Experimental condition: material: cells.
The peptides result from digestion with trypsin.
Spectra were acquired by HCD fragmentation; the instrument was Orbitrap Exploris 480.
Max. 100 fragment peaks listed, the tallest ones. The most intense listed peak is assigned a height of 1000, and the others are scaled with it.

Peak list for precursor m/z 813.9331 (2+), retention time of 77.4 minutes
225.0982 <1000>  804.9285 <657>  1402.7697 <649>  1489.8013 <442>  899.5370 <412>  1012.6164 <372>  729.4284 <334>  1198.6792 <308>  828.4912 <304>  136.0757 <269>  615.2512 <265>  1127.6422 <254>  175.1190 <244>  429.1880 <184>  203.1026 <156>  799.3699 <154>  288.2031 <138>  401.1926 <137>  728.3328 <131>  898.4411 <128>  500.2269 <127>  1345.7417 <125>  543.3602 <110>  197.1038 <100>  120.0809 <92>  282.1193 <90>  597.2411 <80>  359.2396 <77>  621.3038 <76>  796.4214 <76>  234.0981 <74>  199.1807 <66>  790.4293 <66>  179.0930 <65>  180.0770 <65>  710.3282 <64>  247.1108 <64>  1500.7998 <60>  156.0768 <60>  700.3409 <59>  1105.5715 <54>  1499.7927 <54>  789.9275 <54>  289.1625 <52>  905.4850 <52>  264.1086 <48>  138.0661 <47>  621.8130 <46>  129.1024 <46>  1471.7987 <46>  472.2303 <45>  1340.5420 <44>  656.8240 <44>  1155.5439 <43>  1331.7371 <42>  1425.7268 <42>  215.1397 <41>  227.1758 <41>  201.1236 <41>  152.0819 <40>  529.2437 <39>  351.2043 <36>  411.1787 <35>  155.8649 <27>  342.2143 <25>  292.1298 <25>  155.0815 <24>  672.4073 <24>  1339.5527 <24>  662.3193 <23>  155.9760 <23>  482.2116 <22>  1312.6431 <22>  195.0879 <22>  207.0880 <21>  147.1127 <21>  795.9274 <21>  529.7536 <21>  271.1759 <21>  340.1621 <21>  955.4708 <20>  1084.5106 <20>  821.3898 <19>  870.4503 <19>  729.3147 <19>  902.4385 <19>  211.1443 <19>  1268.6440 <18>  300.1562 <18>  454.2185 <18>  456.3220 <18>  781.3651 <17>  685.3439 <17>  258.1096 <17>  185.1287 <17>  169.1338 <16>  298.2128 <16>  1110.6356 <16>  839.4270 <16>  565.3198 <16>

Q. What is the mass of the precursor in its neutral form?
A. Mass (neutral) 1625.852 Da, computed as (m/z − 1.00728) × 2.

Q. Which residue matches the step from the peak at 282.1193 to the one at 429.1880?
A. gap=147.0687; residue=phenylalanine (F); residue mass=147.0684

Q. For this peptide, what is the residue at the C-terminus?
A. R (arginine).

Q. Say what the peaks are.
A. 120.0809 = Imm-F; 175.1190 = y1; 185.1287 = int(LA); 197.1038 = a2; 207.0880 = b2-18; 225.0982 = b2; 258.1096 = int(GEA); 264.1086 = b3-18; 271.1759 = y2-17; 282.1193 = b3; 288.2031 = y2; 292.1298 = int(SGF); 298.2128 = int(IAL); 300.1562 = int(ADL); 342.2143 = y3-17; 359.2396 = y3; 401.1926 = a4; 411.1787 = b4-18; 429.1880 = b4; 472.2303 = a5; 482.2116 = b5-18; 500.2269 = b5; 543.3602 = y5; 597.2411 = b6-18; 615.2512 = b6; 672.4073 = y6; 700.3409 = a7; 710.3282 = b7-18; 728.3328 = b7; 729.4284 = y7; 781.3651 = b8-18; 799.3699 = b8; 804.9285 = precursor-18^2; 828.4912 = y8; 870.4503 = a9; 898.4411 = b9; 899.5370 = y9; 955.4708 = b10; 1012.6164 = y10; 1084.5106 = b11; 1127.6422 = y11; 1155.5439 = b12; 1198.6792 = y12; 1345.7417 = y13; 1402.7697 = y14; 1471.7987 = y15-18; 1489.8013 = y15

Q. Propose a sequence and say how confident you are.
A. HSGFADLAVGEAIALR
Estimated probability: 99%